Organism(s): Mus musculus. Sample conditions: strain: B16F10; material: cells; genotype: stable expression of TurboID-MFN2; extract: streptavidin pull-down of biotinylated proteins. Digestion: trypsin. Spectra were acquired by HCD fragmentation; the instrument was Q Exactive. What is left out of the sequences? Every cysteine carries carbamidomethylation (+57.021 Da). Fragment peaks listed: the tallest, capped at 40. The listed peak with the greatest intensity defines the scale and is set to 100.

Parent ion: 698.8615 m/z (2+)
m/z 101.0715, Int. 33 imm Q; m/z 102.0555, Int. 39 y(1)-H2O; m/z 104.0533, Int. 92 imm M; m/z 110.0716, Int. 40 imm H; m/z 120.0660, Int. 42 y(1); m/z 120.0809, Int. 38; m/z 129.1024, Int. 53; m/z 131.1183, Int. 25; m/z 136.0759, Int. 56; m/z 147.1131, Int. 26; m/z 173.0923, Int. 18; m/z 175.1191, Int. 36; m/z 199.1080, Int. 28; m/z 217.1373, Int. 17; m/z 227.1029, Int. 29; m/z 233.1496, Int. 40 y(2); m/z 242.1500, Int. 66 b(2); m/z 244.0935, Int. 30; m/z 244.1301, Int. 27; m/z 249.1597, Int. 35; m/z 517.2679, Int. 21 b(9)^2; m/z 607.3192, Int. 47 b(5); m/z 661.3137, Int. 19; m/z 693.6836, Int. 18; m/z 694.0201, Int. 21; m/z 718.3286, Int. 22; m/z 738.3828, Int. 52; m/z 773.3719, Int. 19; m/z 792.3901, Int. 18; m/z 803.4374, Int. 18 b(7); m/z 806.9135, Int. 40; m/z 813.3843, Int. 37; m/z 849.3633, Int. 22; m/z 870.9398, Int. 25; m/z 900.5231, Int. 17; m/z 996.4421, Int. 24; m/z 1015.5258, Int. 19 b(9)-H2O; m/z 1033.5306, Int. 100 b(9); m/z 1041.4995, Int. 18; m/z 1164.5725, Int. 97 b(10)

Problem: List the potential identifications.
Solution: LQVEHPVTEMIT [confident]

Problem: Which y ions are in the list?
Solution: y1 and y2.

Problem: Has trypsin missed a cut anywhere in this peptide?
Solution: No missed sites.